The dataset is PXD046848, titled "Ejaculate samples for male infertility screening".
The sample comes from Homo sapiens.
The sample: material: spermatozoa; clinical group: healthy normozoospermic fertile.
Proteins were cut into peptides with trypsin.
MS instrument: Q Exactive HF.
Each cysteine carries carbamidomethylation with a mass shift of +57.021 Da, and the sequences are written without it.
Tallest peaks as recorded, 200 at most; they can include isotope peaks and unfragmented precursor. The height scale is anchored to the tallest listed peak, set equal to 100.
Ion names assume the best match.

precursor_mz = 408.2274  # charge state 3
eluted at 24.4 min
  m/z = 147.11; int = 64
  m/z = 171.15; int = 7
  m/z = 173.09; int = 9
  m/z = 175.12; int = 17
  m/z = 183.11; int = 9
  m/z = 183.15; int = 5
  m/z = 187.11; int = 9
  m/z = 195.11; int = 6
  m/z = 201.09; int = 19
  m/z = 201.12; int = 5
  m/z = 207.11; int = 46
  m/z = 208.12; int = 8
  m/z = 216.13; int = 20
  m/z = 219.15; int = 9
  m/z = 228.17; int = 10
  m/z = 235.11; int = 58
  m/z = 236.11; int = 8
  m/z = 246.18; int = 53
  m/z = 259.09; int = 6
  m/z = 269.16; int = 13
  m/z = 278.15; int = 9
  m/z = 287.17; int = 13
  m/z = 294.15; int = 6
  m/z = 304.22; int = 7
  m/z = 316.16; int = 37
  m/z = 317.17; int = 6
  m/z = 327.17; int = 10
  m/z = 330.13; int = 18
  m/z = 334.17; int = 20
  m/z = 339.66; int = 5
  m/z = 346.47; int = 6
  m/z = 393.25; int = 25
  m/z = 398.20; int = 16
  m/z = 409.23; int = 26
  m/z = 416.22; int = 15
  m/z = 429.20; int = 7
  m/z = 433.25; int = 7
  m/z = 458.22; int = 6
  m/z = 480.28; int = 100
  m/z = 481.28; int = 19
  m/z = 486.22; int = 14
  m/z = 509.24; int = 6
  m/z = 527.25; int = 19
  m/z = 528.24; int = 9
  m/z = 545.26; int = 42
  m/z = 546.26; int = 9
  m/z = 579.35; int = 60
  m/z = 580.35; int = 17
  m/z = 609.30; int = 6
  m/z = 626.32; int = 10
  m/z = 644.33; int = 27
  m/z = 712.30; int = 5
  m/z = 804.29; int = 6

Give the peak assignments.
147.11 is y1, 246.18 is y2, 393.25 is y3, 480.28 is y4, 579.35 is y5, 216.13 is b2, 287.17 is b3, 416.22 is b4, 545.26 is b5, 644.33 is b6, 228.17 is y2-18, 269.16 is b3-18, 398.20 is b4-18, 527.25 is b5-18, 626.32 is b6-18, 173.09 is int(AE-28), 187.11 is int(VS), 201.09 is int(AE), 207.11 is int(SF-28), 235.11 is int(SF), 259.09 is int(EE), 316.16 is int(VSF-18), 334.17 is int(VSF), 429.20 is int(AEEV), 433.25 is int(VVSF), 458.22 is int(KAEE), 208.12 is int(SF-28) isotope, 236.11 is int(SF) isotope, 317.17 is int(VSF-18) isotope, 481.28 is y4 isotope, 546.26 is b5 isotope

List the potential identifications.
SKAEEVVSFVK - 0.99